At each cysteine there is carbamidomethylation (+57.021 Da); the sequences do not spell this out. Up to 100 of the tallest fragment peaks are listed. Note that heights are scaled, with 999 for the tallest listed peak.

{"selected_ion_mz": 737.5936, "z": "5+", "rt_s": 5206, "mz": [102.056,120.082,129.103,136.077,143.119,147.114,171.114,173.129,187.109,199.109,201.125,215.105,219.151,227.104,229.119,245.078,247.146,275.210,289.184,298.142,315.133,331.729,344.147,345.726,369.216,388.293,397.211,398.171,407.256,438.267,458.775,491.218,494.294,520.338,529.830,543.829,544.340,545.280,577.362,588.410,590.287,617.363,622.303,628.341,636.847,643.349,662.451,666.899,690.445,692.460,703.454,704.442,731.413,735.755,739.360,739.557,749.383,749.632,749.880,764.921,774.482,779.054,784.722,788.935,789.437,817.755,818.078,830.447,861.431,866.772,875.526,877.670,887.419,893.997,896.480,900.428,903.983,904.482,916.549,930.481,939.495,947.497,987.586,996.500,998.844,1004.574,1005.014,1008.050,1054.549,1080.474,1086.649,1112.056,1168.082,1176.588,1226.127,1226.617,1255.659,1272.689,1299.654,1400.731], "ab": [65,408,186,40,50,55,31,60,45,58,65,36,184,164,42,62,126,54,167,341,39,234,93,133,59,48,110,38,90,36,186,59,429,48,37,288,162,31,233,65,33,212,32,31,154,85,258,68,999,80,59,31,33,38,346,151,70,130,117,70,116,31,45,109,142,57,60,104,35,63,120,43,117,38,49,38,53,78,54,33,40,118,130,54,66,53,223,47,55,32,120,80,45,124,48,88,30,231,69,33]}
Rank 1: RLHLGIPEAVFVEDVDSFMKQPGNETADTVLKK, probability 0.99
Calculated monoisotopic mass: 3682.9029 Da
Share of listed intensity explained: 79%
Taxon: Homo sapiens
Precursor neutral mass: 3682.932 Da
Marked peaks: 102.056 [Imm-E] | 120.082 [Imm-F] | 129.103 [y1-H2O] | 143.119 [int(LG-CO)] | 147.114 [y1] | 171.114 [int(LG)] | 173.129 [int(TV-CO)] | 187.109 [int(DV-CO)] | 199.109 [int(PE-CO)] | 201.125 [int(TV)] | 215.105 [int(DV)] | 219.151 [int(VF-CO)] | 227.104 [int(PE)] | 229.119 [int(VE)] | 245.078 [int(ED)] | 247.146 [int(VF)] | 275.210 [y2] | 289.184 [b5 2+] | 298.142 [int(PEA)] | 344.147 [int(VED)] | 345.726 [b6 2+] | 388.293 [y3] | 397.211 [int(GIPE)] | 398.171 [int(PGNE)] | 407.256 [b3] | 438.267 [y8 2+] | 458.775 [b8 2+] | 491.218 [int(FVED)] | 494.294 [b9 2+] | 520.338 [b4] | 543.829 [b10 2+] | 577.362 [b5] | 588.410 [y5] | 617.363 [b11 2+] | 628.341 [y12-NH3 2+] | 636.847 [y12 2+] | 643.349 [int(PEAVFV)] | 662.451 [a6] | 666.899 [b12 2+] | 690.445 [b6] | 731.413 [b13 2+] | 764.921 [y14 2+] | 774.482 [y7] | 784.722 [y21 3+] | 788.935 [b14 2+] | 789.437 [b14 2+ isotope] | 817.755 [y22 3+] | 830.447 [y15 2+] | 866.772 [y23 3+] | 875.526 [y8] | 903.983 [y16 2+] | 904.482 [y16 2+ isotope] | 916.549 [b8] | 930.481 [b17-H2O 2+] | 939.495 [b17 2+] | 947.497 [y17 2+] | 987.586 [b9] | 996.500 [y18-NH3 2+] | 998.844 [y27 3+] | 1004.574 [y9] | 1005.014 [y18 2+] | 1054.549 [y19 2+] | 1086.649 [b10] | 1112.056 [y20 2+] | 1168.082 [y21-NH3 2+] | 1176.588 [y21 2+] | 1226.127 [y22 2+] | 1255.659 [y12-NH3] | 1272.689 [y12] | 1299.654 [y23 2+] | 1400.731 [y13]

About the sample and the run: Sample origin: Homo sapiens. The sample: extract: whole proteome; method: triplex SILAC (light/medium/heavy), basic reversed-phase fractionation, Q Exactive; silac mix: light DMSO, medium lenalidomide 1 uM, heavy lenalidomide 10 uM; fraction: 18. The peptides come from proteins digested with trypsin. Fragmentation = HCD.